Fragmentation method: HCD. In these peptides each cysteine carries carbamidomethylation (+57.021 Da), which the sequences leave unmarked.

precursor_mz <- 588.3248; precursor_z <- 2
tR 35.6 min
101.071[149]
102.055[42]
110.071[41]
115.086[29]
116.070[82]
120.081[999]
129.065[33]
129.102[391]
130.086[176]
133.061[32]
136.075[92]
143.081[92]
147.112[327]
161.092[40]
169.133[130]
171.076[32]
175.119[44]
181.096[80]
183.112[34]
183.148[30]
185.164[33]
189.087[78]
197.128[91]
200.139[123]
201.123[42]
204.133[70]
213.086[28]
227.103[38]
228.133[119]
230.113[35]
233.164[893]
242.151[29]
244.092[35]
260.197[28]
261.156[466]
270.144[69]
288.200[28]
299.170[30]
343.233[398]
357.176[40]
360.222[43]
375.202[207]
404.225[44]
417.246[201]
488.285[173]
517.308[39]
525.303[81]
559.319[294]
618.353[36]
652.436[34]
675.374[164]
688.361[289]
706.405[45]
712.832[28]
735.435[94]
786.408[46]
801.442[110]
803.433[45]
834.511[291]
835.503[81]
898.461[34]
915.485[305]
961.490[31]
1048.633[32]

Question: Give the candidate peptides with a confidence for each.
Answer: FINLEAAGVGGK
Confidence: secure, 99%
Close rivals: none in contention

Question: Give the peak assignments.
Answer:
| m/z | ion |
|---|---|
| 120.08 | immonium F |
| 233.16 | a2 |
| 261.16 | b2 |
| 129.10 | y1-H2O |
| 147.11 | y1 |
| 915.49 | b9 |
| 559.32 | y7 |
| 688.36 | b6 |
| 375.20 | b3 |
| 417.25 | y5 |
| 130.09 | y1-NH3 |
| 488.29 | b4 |
| 101.07 | internal-AG-CO |
| 200.14 | internal-IN-CO |
| 228.13 | internal-IN |
| 801.44 | y9 |
| 143.08 | internal-AA |
| 204.13 | y2 |
| 360.22 | y4 |
| 102.06 | immonium E |
| 357.18 | internal-NLE |
| 898.46 | b9-NH3 |
| 129.07 | internal-AG |
| 299.17 | internal-AAGV |
| 115.09 | internal-AA-CO |

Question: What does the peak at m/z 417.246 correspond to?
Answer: Assignment for m/z 417.246: y5, i.e. the last 5 residues (GVGGK), charge 1+.

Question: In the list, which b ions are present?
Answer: b2, b3, b4, b6 and b9.

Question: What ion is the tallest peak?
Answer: At m/z 120.081 the ion is immonium F, which denotes the immonium ion of phenylalanine.